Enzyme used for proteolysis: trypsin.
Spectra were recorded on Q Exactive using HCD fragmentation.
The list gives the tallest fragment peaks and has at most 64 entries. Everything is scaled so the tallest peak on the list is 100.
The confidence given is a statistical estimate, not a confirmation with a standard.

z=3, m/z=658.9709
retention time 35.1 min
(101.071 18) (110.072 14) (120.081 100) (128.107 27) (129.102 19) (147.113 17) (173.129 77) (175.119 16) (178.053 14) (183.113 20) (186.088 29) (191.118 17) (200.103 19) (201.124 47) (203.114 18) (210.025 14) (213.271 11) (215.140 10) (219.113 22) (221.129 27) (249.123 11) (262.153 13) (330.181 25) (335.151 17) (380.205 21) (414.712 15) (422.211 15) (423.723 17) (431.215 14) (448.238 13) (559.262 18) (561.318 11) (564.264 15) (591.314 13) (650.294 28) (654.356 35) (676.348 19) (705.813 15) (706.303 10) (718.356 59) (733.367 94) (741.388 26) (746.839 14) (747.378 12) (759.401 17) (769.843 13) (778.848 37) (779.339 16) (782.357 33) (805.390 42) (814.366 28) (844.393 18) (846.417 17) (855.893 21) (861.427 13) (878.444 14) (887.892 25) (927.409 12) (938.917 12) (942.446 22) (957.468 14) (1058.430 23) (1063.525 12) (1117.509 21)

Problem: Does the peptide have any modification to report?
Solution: Yes. On the peptide: oxidation on M16.

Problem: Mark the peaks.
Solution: y1 +R 175.119 | y6 718.356 | y7 +S 805.390 | y8 +H 942.446 | y10^2 +GQ 564.264 | y12^2 +GD 650.294 | y14^2 +EQ 778.848 | y15^2 +A 814.366 | y16^2 +F 887.892 | b2 +VT 201.124 | b14^2 706.303 | y6-CH4SO 654.356 | y7-CH4SO 741.388 | y8-CH4SO 878.444 | y10-CH4SO 1063.525 | y13-NH3^2 705.813 | y14-CH4SO^2 746.839 | y14-H2O^2 769.843 | y15-CH4SO^2 782.357 | y16-CH4SO^2 855.893 | b2-H2O 183.113 | b3-H2O 330.181 | a2 173.129 | internal-QG 186.088 | internal-FA-CO 191.118 | internal-FA 219.113 | internal-TF-CO 221.129 | internal-TF 249.123 | Imm-Q 101.071 | Imm-H 110.072 | Imm-F 120.081

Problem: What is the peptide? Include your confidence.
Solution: VTFAEQGDGQHSPGEM(ox)LR (secure)

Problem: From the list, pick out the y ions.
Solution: y1, y6, y7, y8, y10, y12, y14, y15 and y16.

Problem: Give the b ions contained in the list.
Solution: b2 and b14.

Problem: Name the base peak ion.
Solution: m/z 120.081 = Imm-F; the immonium ion of phenylalanine.

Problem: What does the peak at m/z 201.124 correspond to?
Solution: The peak at m/z 201.124 is assigned to b2, which represents the first 2 residues (VT), charge 1+.